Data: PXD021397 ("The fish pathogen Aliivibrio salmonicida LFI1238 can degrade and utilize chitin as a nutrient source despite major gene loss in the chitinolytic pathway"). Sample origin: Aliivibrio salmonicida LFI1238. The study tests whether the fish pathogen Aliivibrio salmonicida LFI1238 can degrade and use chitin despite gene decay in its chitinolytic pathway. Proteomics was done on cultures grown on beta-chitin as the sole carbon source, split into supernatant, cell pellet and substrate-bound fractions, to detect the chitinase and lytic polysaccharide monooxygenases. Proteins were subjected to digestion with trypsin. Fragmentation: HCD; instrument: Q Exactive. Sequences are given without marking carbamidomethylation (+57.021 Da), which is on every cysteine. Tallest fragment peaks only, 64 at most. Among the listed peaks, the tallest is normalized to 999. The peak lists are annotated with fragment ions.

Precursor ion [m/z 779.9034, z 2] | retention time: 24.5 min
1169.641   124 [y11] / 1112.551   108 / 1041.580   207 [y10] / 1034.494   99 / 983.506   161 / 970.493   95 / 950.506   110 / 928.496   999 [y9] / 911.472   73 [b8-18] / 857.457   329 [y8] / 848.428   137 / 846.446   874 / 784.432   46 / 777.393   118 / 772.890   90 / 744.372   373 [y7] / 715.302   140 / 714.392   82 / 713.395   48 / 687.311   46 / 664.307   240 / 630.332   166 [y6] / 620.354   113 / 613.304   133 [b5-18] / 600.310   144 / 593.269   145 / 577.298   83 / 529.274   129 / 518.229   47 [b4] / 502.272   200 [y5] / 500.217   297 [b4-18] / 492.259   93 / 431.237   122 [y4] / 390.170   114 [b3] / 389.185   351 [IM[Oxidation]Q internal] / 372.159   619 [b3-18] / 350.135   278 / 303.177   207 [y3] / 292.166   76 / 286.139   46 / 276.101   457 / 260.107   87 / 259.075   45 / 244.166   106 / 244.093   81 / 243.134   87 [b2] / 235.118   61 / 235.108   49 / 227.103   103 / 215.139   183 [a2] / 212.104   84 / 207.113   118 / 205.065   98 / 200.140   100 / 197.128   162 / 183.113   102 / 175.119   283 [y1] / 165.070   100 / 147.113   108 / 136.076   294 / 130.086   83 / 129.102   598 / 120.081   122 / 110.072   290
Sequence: EIM[Oxidation]QIALNQAQGAR (almost certain)
Modifications: oxidation on M3
Molecular formula: C64H111N21O22S
Theoretical neutral mass: 1557.7933 Da
Mass error: -0.7 ppm
Bonds covered: 11 of 13
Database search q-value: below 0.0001
From protein: Polyribonucleotide nucleotidyltransferase (pnp, B6ENE6)
Residues: 518-531
Organism: Aliivibrio salmonicida
Probable second peptide in the scan: AYDVEHPEAGVAFR/2 at m/z 780.88, with 235.108 b2; 350.135 b3; 620.354 y6; 715.302 b6; 846.446 y8; 983.506 y9; 1112.551 y10